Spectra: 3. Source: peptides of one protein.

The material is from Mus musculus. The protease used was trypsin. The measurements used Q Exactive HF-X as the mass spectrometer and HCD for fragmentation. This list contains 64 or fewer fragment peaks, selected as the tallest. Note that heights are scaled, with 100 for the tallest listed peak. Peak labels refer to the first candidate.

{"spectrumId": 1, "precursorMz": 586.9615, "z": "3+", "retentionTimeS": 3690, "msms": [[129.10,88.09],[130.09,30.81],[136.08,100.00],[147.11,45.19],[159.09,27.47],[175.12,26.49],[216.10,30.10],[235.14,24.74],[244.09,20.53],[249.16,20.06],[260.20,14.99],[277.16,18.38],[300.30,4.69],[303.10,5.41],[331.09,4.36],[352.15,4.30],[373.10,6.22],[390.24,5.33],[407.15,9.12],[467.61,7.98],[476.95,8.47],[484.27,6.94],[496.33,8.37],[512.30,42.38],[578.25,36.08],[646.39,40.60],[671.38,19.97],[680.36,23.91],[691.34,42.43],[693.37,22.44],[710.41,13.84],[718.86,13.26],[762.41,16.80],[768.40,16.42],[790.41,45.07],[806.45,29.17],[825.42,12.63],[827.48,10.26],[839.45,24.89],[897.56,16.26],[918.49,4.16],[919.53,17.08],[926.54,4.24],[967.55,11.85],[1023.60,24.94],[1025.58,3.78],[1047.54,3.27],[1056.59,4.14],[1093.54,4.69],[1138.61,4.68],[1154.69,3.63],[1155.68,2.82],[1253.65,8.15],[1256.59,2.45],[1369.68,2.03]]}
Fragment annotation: y1 (147.11) | y2 (260.20) | y6 (827.48) | y7 (926.54) | y8 (1023.60) | y8++ (512.30) | y9 (1138.61) | y10 (1253.65) | b2 (244.09) | b3 (407.15) | y1-H2O (129.10) | y1-NH3 (130.09) | y3-NH3 (390.24) | a2 (216.10) | Y immonium (136.08)
Top candidate: NEYVDDPVYRTFLK
Confidence in the match: 99%
Apparently also in the isolation window: RYEEIVKEVSTYIK, 3+, precursor 586.32. Ions: b4 (578.25) | b5 (691.34) | y6 (710.41) | b6 (790.41) | y7 (839.45) | y8 (967.55) | b8 (1047.54)

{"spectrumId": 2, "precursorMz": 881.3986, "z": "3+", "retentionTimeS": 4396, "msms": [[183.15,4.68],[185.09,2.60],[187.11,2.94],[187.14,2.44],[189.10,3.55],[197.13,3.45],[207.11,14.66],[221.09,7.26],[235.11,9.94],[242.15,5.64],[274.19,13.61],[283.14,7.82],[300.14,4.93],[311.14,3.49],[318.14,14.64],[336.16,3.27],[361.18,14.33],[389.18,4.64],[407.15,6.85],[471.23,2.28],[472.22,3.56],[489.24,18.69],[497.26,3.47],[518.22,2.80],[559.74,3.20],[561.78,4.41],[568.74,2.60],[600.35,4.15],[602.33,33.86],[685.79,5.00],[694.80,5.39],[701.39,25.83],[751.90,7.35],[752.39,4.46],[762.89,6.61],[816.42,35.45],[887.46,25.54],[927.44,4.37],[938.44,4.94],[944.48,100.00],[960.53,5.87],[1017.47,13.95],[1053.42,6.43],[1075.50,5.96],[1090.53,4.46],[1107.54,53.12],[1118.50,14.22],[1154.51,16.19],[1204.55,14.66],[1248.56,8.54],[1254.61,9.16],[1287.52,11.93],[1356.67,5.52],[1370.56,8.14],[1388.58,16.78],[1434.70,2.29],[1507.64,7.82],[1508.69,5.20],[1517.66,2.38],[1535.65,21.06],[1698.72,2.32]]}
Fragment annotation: y3 (361.18) | y4 (489.24) | y5 (602.33) | y6 (701.39) | y7 (816.42) | y8 (887.46) | y9 (944.48) | y10 (1107.54) | y11 (1254.61) | y17++ (1017.47) | y19++ (1118.50) | y21++ (1204.55) | b2 (235.11) | b3 (336.16) | b11 (1287.52) | b12 (1388.58) | b12++ (694.80) | b13 (1535.65) | b14 (1698.72) | y4-H2O (471.23) | y4-NH3 (472.22) | y9-NH3 (927.44) | b3-H2O (318.14) | b4-H2O (389.18) | b12-H2O (1370.56) | b12-H2O++ (685.79) | a2 (207.11) | a13 (1507.64) | int. YG (221.09) | int. IQ (242.15) | int. FY-CO (283.14) | int. FY (311.14)
Top candidate: FSTASDMRFEDTFYGADVIQGER
Confidence in the match: 99%

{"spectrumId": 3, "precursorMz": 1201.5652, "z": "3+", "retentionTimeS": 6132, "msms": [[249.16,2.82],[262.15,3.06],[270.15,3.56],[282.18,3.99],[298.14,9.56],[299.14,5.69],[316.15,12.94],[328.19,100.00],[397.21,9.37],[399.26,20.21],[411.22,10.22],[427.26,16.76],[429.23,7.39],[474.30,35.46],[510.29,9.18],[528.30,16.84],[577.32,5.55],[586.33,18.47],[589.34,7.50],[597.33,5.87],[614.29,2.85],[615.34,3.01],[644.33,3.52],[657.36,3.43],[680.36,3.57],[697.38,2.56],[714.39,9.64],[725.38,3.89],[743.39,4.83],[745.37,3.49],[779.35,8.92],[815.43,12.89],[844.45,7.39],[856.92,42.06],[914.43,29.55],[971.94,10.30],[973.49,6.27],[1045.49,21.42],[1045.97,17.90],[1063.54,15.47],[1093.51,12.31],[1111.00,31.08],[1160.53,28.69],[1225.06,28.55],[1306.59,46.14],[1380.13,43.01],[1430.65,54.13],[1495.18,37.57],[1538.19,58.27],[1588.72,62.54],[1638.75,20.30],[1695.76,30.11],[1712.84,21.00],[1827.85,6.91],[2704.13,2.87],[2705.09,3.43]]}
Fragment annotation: y2 (262.15) | y4 (474.30) | y5 (589.34) | y7 (815.43) | y9 (1063.54) | y15 (1712.84) | y15++ (856.92) | y16 (1827.85) | y16++ (914.43) | y17++ (971.94) | y18++ (1045.49) | y19++ (1111.00) | y20++ (1160.53) | y21++ (1225.06) | y22++ (1306.59) | y23++ (1380.13) | y24++ (1430.65) | y26++ (1538.19) | y27++ (1588.72) | y29++ (1695.76) | b3 (328.19) | b4 (427.26) | b5 (528.30) | b6 (615.34) | b7 (743.39) | b8 (844.45) | b5-H2O (510.29) | b6-H2O (597.33) | b7-H2O (725.38) | b9-H2O (973.49) | a4 (399.26) | int. DVT-H2O (298.14) | int. DVT (316.15) | int. IDVT (429.23)
Top candidate: VIDVTSQTFYEVMFDDGSFSRDTFPEDIVSR
Confidence in the match: 99%

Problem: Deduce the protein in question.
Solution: Lysine-specific demethylase 4C (Kdm4c, Q8VCD7).

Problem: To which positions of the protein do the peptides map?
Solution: VIDVTSQTFYEVMFDDGSFSRDTFPEDIVSR (897-927), FSTASDMRFEDTFYGADVIQGER (996-1018), NEYVDDPVYRTFLK (1030-1043).

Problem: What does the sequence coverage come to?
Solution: 68 of 1054 amino acid residues (6%).